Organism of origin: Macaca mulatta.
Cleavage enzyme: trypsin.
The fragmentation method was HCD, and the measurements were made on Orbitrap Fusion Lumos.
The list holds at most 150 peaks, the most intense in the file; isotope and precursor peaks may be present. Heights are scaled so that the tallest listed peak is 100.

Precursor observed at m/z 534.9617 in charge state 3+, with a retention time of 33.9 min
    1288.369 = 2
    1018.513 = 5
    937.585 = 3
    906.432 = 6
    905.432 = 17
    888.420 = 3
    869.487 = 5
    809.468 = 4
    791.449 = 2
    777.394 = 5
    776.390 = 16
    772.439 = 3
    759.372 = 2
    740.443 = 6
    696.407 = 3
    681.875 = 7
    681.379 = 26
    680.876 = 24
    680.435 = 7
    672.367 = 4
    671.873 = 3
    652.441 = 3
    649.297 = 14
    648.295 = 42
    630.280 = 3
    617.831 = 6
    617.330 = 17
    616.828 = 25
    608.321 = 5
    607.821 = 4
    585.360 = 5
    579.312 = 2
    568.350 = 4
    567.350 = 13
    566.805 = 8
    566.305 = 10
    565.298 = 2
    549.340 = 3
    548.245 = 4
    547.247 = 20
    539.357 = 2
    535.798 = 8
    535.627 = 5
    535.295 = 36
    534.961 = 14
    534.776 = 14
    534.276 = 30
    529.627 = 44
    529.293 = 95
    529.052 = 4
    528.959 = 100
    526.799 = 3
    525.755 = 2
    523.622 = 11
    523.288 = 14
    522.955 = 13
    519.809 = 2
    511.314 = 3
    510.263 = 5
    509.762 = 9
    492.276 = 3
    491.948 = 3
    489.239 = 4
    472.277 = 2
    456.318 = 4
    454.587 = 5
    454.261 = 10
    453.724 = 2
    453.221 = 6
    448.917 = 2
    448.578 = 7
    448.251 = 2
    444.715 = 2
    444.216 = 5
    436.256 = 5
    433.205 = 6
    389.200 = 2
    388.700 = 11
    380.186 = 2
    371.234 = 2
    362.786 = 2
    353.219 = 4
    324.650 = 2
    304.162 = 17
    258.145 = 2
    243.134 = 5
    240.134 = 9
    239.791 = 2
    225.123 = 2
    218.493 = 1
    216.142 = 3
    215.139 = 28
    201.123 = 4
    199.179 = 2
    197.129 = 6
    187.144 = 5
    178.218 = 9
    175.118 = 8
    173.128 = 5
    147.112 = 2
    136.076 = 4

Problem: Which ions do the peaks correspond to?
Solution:
* 175.12 = y1
* 304.16 = y2
* 433.21 = y3
* 547.25 = y4
* 648.30 = y5
* 324.65 = y5(2+)
* 776.39 = y6
* 388.70 = y6(2+)
* 905.43 = y7
* 453.22 = y7(2+)
* 1018.51 = y8
* 509.76 = y8(2+)
* 566.31 = y9(2+)
* 616.83 = y10(2+)
* 680.88 = y11(2+)
* 491.95 = y12(3+)
* 243.13 = b2
* 472.28 = b4
* 585.36 = b5
* 630.28 = y5-H2O
* 380.19 = y6-NH3(2+)
* 444.22 = y7-H2O(2+)
* 607.82 = y10-H2O(2+)
* 671.87 = y11-H2O(2+)
* 672.37 = y11-NH3(2+)
* 225.12 = b2-H2O
* 353.22 = b3-H2O
* 567.35 = b5-H2O
* 680.44 = b6-H2O
* 519.81 = b9-H2O(2+)
* 215.14 = a2
* 528.96 = p-H2O(3+)
* 534.96 = p(3+)
* 240.13 = internal-EK-H2O
* 258.15 = internal-EK
* 456.32 = internal-IKTL
* 216.14 = a2 isotope
* 389.20 = y6(2+) isotope
* 444.72 = y7-H2O(2+) isotope
* 453.72 = y7(2+) isotope
* 510.26 = y8(2+) isotope
* 529.29 = p-H2O(3+) isotope
* 529.63 = p-H2O(3+) 2nd isotope
* 548.25 = y4 isotope
* 566.81 = y9(2+) isotope
* 568.35 = b5-H2O isotope
* 608.32 = y10-H2O(2+) isotope
* 617.33 = y10(2+) isotope
* 617.83 = y10(2+) 2nd isotope
* 649.30 = y5 isotope
* 681.38 = y11(2+) isotope
* 681.88 = y11(2+) 2nd isotope
* 777.39 = y6 isotope
* 906.43 = y7 isotope

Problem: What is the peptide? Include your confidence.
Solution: EIKTLIEKTNEER 99%